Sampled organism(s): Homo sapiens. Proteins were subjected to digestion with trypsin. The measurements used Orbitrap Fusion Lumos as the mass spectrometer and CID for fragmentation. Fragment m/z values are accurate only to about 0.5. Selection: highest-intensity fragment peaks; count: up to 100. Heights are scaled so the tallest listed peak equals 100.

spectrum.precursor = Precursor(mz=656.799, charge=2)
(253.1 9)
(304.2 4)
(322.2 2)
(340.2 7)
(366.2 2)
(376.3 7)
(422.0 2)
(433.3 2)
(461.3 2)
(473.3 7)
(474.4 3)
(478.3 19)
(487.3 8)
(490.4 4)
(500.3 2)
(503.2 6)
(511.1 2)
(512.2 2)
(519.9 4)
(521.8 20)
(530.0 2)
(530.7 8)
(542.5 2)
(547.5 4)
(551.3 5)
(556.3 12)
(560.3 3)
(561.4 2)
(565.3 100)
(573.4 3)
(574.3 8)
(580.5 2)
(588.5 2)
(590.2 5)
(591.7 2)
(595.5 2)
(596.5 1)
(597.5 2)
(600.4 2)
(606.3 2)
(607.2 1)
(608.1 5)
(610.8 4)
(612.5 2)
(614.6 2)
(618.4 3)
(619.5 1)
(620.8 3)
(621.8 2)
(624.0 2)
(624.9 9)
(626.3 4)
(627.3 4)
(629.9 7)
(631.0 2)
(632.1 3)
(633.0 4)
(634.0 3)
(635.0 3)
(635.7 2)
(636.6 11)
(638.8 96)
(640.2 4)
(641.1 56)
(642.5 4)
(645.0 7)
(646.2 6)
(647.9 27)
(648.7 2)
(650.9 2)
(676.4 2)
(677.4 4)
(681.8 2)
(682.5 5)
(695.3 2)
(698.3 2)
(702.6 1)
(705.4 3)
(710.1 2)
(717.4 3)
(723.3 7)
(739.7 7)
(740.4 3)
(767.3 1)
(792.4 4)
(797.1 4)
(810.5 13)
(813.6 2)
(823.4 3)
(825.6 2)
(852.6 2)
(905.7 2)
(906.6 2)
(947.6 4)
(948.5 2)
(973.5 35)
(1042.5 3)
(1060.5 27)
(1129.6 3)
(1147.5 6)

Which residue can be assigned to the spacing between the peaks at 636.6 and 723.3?
The distance between the peaks is 86.7, which fits the residue mass of serine (S), 87.0.

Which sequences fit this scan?
(tmt)-ENYSSYSSF
Confidence: high

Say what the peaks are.
973.5: b6, 1060.5: b7, 647.9: precursor-H2O++, 810.5: b5, 636.6: b3, 253.1: y2, 723.3: b4, 340.2: y3, 473.3: b2, 503.2: y4, 1147.5: b8, 590.2: y5, 792.4: b5-H2O, 677.4: y6, 618.4: b3-H2O, 1042.5: b7-H2O, 1129.6: b8-H2O, 705.4: b4-H2O, 619.5: b3-H2O M+1

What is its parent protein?
DBIRD complex subunit ZNF326 (ZNF326, Q5BKZ1), residues 152 to 160.